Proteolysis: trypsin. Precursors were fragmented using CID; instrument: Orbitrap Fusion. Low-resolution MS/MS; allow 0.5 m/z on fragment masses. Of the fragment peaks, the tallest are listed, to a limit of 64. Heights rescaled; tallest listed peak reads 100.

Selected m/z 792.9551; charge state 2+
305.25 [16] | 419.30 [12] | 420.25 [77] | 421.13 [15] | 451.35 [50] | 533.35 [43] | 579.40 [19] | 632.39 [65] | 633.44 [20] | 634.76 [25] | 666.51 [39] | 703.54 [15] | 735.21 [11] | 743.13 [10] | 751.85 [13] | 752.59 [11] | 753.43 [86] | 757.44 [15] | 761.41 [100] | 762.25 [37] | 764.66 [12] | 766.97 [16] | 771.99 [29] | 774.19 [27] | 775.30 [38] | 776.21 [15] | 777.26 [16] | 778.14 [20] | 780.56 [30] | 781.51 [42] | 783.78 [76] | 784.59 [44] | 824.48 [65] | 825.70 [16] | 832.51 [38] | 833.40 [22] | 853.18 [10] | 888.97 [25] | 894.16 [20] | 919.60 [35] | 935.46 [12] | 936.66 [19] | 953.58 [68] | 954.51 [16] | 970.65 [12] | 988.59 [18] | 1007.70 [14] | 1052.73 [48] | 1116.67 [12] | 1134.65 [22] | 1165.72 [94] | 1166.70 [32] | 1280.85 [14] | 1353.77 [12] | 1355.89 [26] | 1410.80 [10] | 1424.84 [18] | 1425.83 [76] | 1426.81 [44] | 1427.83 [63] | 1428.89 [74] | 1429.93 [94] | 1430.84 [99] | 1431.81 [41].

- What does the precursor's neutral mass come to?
  1583.896 Da, obtained as 2 × (m/z − 1.00728).

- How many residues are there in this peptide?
  9 residues.

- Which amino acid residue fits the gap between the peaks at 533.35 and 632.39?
  The two peaks differ by 99.04; this matches valine (V), residue mass 99.07.

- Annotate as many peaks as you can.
  y1 +K[+304.2071] 451.35; y2 +Q 579.40; y3 +S 666.51; y4 +S 753.43; y5 +A 824.48; y6 +E 953.58; y7 +V 1052.73; y8 +I 1165.72; b1 +[+304.2071]-D 420.25; b2 +I 533.35; b3 +V 632.39; b4 +E 761.41; b5 +A 832.51; b6 +S 919.60; b8 +SQ 1134.65; b7-H2O 988.59; b8-H2O 1116.67; p-H2O 2+ 783.78; b1 isotope 421.13; b3 isotope 633.44; b4 isotope 762.25; b5 isotope 833.40; y6 isotope 954.51; y8 isotope 1166.70

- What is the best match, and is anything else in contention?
  [+304.2071]-DIVEASSQK[+304.2071], 0.99